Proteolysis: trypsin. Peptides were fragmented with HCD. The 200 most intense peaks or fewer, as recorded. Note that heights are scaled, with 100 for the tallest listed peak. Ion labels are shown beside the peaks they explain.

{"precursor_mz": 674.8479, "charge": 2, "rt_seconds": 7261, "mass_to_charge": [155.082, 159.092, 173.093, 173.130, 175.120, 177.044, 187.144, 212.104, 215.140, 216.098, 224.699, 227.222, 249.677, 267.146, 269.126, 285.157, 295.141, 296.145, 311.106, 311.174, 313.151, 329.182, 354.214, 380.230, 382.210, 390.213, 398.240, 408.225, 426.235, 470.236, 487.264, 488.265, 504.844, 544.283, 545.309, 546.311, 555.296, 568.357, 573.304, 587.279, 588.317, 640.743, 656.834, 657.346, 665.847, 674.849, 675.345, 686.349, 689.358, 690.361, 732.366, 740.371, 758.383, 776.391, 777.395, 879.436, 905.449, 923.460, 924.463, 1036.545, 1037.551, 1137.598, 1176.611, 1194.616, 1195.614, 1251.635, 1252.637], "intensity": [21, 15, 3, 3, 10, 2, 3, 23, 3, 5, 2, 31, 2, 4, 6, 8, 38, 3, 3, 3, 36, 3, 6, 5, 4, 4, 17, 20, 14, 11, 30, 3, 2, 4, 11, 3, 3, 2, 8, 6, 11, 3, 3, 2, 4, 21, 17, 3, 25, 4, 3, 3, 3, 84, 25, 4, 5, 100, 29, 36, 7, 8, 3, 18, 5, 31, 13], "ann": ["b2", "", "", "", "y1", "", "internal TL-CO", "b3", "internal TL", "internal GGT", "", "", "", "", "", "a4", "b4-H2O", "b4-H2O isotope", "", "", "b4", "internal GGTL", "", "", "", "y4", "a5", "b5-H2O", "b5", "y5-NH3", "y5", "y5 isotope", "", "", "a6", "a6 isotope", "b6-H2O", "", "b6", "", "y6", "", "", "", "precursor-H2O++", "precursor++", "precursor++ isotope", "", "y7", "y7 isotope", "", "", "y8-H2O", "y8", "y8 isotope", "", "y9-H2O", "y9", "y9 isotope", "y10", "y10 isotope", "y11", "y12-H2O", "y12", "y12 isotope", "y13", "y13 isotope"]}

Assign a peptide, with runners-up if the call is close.
PGGTLFSTTPGGTR
Confidence: near certain
Alternative assignments: none found

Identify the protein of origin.
Eukaryotic translation initiation factor 4E-binding protein 3-like (eif4ebp3l, Q98TT6), residues 34 to 47; the same sequence is also encoded elsewhere (other genes: 2).

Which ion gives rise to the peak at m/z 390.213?
The ion y4 gives the peak at m/z 390.213; it corresponds to the last 4 residues (GGTR), charge 1+.

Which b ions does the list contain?
b2, b3, b4, b5 and b6.

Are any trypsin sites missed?
Missed cleavages: none.